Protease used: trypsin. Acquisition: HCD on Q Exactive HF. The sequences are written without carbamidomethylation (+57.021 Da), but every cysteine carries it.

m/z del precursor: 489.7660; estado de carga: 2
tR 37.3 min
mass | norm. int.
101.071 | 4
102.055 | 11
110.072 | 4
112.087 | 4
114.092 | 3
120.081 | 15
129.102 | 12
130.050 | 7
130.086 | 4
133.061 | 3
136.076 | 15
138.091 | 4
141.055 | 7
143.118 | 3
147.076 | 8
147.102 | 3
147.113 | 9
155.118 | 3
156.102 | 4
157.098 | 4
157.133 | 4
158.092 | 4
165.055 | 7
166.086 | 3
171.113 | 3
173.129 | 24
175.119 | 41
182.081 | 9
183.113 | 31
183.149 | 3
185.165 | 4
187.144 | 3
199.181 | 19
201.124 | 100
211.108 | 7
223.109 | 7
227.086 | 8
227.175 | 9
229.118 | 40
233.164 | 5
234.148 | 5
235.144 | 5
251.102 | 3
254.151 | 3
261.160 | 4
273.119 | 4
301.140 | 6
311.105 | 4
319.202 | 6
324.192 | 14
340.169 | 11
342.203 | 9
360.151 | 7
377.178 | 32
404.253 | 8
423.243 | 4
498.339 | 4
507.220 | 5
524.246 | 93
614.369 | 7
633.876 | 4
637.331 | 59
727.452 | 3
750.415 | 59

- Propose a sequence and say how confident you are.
  EVLLFSDR
Confidence in the match: 0.99

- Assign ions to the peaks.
    201.12 a2
  524.25 y4
  637.33 y5
  750.42 y6
  175.12 y1
  229.12 b2
  377.18 y3
  199.18 int LL-CO
  120.08 imm F
  324.19 b3-H2O
  102.06 a1
  227.18 int LL
  342.20 b3
  360.15 y3-NH3
  211.11 b2-H2O
  507.22 y4-NH3
  233.16 int LF-CO
  261.16 int LF
  158.09 y1-NH3
  273.12 y2-NH3
  112.09 imm R-NH3

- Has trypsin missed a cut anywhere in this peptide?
  Zero.

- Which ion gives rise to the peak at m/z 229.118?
  That's b2 at m/z 229.118, in other words the first 2 residues (EV), charge 1+.

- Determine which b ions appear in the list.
  b2 and b3.